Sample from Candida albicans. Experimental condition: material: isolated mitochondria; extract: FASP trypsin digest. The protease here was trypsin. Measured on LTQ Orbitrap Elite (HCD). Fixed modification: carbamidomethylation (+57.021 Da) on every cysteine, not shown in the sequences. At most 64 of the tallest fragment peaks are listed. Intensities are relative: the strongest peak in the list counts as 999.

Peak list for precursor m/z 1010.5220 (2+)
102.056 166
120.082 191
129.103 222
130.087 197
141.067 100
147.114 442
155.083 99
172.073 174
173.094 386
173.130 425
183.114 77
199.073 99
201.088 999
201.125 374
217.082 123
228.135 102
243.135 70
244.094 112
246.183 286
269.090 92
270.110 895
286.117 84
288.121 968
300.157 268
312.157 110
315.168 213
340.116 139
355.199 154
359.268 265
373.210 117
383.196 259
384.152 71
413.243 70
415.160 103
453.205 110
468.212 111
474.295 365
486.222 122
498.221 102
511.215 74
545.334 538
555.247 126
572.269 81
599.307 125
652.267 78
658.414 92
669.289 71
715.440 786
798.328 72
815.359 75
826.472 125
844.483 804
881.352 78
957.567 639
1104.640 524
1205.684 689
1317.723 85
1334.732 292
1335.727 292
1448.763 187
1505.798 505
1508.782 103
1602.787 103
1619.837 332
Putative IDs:
- AESLNGNETFIEGLADLVK - high
Molecular formula: C88H142N22O32
Calculated monoisotopic mass: 2019.0161 Da
Cleavages seen: 17 of 18
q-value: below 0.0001
Protein match: Ferrochelatase (HEM15, Q59U72)
Location: 328-346
Taxon: Candida albicans
Residues the ladder does not order: A1-E2
Ions assigned: 102.056 is immonium E; 120.082 is immonium F; 129.103 is y1-18; 130.087 is y1-17; 147.114 is y1; 172.073 is int. NG; 173.094 is a2; 173.130 is int. SL-28; 183.114 is int. SL-18; 199.073 is int. ES-18; 201.088 is b2; 201.125 is int. SL; 217.082 is int. ES; 228.135 is int. LN; 243.135 is int. IE; 244.094 is int. NE; 246.183 is y2; 270.110 is b3-18; 286.117 is int. NGN; 288.121 is b3; 300.157 is int. IEG; 315.168 is int. SLN; 359.268 is y3; 383.196 is b4-18; 413.243 is int. IEGL; 415.160 is int. NGNE; 474.295 is y4; 498.221 is b5-17; 545.334 is y5; 555.247 is b6-17; 572.269 is b6; 658.414 is y6; 669.289 is b7-17; 715.440 is y7; 798.328 is b8-17; 815.359 is b8; 826.472 is y8-18; 844.483 is y8; 957.567 is y9; 1104.640 is y10; 1205.684 is y11; 1334.732 is y12; 1335.727 is y12 isotope; 1448.763 is y13; 1505.798 is y14; 1619.837 is y15